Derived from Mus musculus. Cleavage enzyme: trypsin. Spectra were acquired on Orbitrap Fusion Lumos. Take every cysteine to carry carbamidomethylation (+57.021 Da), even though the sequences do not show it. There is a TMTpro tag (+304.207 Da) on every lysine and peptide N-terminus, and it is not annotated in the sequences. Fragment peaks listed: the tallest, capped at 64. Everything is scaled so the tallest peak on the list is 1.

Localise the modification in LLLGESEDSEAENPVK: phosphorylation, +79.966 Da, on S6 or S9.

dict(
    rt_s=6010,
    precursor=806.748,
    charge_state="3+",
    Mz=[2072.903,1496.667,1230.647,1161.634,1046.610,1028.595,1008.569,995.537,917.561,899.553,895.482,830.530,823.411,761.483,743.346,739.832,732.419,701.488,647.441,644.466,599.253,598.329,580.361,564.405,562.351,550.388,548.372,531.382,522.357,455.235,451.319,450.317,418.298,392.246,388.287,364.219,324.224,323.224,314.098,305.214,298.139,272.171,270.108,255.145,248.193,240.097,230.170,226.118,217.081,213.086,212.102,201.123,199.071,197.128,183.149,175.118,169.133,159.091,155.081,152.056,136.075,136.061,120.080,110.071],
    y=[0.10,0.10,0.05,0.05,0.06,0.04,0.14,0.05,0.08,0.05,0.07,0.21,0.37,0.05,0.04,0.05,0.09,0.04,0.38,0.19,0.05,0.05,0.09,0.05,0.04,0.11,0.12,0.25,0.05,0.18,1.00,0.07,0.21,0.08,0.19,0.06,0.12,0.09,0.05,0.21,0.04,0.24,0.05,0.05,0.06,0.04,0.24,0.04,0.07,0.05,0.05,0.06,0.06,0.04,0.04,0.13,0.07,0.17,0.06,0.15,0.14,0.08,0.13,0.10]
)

The residue carrying it is S9: LLLGESEDS(ph)EAENPVK. The site that agrees with b6 at 917.561, b7 at 1046.610 and b8 at 1161.634 is S9 and not S6.

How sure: high, 99%
Fragment assignments: 451.32 (y1) | 647.44 (y3) | 531.38 (b2) | 830.53 (b5) | 418.30 (b1) | 305.21 (cleaved tag) | 644.47 (b3) | 324.22 (y3 2+) | 550.39 (y2) | 917.56 (b6) | 1046.61 (b7) | 1161.63 (b8) | 899.55 (b6-H2O) | 761.48 (y4) | 1230.65 (b9-H3PO4) | 701.49 (b4) | 1028.60 (b7-H2O)